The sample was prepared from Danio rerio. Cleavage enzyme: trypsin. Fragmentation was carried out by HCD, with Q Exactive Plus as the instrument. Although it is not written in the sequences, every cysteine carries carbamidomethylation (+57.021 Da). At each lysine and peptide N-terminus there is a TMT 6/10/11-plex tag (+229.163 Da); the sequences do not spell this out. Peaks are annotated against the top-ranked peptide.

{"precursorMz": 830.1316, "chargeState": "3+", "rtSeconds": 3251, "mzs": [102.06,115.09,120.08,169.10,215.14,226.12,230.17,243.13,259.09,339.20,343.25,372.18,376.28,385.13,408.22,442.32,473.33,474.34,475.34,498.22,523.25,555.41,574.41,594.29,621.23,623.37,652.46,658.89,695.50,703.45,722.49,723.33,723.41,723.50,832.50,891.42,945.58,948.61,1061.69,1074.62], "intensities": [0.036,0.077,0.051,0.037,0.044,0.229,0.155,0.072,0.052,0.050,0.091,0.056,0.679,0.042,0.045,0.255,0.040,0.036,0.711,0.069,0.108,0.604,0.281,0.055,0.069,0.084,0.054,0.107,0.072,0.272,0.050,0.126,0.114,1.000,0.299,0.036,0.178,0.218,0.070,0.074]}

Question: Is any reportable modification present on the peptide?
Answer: Yes, the following: phosphorylation on S9.

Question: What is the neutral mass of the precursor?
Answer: Taking the proton mass 1.00728 off the m/z and then multiplying by 3 gives 2487.373 Da.

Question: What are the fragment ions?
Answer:
376.28 → y1 +K
475.34 → y2 +V
574.41 → y3 +V
703.45 → y4 +E
832.50 → y5 +E
945.58 → y6 +L
1074.62 → y7 +E
343.25 → b1 +L
442.32 → b2 +V
555.41 → b3 +L
652.46 → b4 +P
723.50 → b5 +A
948.61 → b7 +PQ
1061.69 → b8 +I
695.50 → a5
169.10 → PA internal
215.14 → EL-CO internal
226.12 → PQ internal
243.13 → EL internal
259.09 → EE internal
339.20 → PQI internal
372.18 → ELE internal
621.23 → PQIS[Phospho]D internal
102.06 → E immonium
230.17 → intact tag

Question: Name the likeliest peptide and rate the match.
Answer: LVLPAPQIS[Phospho]DAELEEVVK (firm)

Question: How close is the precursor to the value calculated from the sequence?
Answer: The error is +3.5 ppm, given a calculated m/z of 830.1287.